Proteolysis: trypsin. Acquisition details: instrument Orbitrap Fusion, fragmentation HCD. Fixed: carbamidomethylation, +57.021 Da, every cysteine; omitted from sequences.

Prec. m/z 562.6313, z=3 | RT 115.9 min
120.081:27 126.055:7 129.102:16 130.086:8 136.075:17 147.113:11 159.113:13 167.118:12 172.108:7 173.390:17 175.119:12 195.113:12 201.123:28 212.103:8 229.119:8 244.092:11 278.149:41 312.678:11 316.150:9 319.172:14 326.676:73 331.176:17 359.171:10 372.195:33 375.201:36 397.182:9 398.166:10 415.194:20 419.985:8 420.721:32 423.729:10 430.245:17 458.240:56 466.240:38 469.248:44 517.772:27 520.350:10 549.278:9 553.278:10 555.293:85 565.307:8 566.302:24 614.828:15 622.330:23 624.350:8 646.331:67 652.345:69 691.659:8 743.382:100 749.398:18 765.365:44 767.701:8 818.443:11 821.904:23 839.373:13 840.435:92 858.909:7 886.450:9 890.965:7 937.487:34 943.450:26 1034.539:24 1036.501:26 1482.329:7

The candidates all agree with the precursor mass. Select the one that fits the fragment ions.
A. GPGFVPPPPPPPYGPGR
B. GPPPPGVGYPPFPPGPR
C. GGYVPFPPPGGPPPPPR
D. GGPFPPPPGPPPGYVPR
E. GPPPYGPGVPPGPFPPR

A, sequence GPGFVPPPPPPPYGPGR. Totals of matched b and y ions: 19 for A, 1 for B, 1 for C, 4 for D and 1 for E.

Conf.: 0.90
Other candidates: PGGFVPPPPPPPYGPGR (0.05)
Labelled peaks (best match): [(120.081, "imm F"), (136.075, "imm Y"), (167.118, "int PP-CO"), (175.119, "y1"), (195.113, "int PP"), (212.103, "b3"), (331.176, "a4"), (359.171, "b4"), (372.195, "y7++"), (415.194, "int PPYG"), (420.721, "y8++"), (430.245, "a5"), (458.240, "b5"), (469.248, "y9++"), (517.772, "y10++"), (549.278, "y5"), (555.293, "b6"), (566.302, "y11++"), (614.828, "y12++"), (624.350, "a7"), (646.331, "y6"), (652.345, "b7"), (743.382, "y7"), (749.398, "b8"), (840.435, "y8"), (937.487, "y9"), (1034.539, "y10")]